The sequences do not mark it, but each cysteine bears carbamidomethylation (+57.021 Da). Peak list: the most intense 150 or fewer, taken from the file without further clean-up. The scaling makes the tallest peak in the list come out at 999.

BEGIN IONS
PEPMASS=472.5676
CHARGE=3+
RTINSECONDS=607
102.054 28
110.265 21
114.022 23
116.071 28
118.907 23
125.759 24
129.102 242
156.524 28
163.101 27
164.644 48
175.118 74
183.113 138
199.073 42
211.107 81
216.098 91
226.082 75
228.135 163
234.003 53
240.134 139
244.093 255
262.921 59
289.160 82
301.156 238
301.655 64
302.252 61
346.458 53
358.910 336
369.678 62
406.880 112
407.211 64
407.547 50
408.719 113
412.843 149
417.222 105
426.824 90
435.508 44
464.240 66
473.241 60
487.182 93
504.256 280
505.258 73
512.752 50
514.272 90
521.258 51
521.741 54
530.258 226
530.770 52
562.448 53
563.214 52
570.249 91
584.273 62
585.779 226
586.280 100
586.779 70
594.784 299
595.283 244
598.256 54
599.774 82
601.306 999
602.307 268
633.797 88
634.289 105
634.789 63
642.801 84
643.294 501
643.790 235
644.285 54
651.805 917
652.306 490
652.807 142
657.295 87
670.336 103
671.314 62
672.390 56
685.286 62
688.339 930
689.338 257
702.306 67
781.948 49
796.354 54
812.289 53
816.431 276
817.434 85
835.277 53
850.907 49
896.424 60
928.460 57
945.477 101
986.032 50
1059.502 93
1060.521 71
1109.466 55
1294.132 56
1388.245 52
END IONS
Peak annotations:
| m/z | ion |
|---|---|
| 175.118 | y1 +R |
| 289.160 | y2 +N |
| 417.222 | y3 +Q |
| 504.256 | y4 +S |
| 601.306 | y5 +P |
| 301.156 | y5^2 |
| 688.339 | y6 +S |
| 816.431 | y7 +K |
| 408.719 | y7^2 |
| 945.477 | y8 +E |
| 1059.502 | y9 +N |
| 530.258 | y9^2 |
| 594.784 | y10^2 +E |
| 651.805 | y11^2 +N |
| 228.135 | b2 +IN |
| 584.273 | y5-NH3 |
| 670.336 | y6-H2O |
| 671.314 | y6-NH3 |
| 928.460 | y8-NH3 |
| 464.240 | y8-H2O^2 |
| 521.258 | y9-H2O^2 |
| 521.741 | y9-NH3^2 |
| 585.779 | y10-H2O^2 |
| 642.801 | y11-H2O^2 |
| 643.294 | y11-NH3^2 |
| 211.107 | b2-NH3 |
| 216.098 | internal SQ |
| 226.082 | internal NE-H2O |
| 244.093 | internal NE |
| 487.182 | internal NENE |
| 102.054 | immonium E |
| 301.655 | y5^2+i |
| 505.258 | y4+i |
| 586.280 | y10-H2O^2+i |
| 586.779 | y10-H2O^2+2i |
| 595.283 | y10^2+i |
| 602.307 | y5+i |
| 652.306 | y11^2+i |
| 652.807 | y11^2+2i |
| 689.338 | y6+i |
| 817.434 | y7+i |
Likeliest peptide: INENEKSPSQNR 99%
PTMs: none; Calculated mass: 1414.6801 Da; Explained intensity: 69%; Order taken from the database: none

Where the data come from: Experimental condition: run type: standard. Note that fragmentation was by HCD. No biological sample was used; the peptides were synthesised.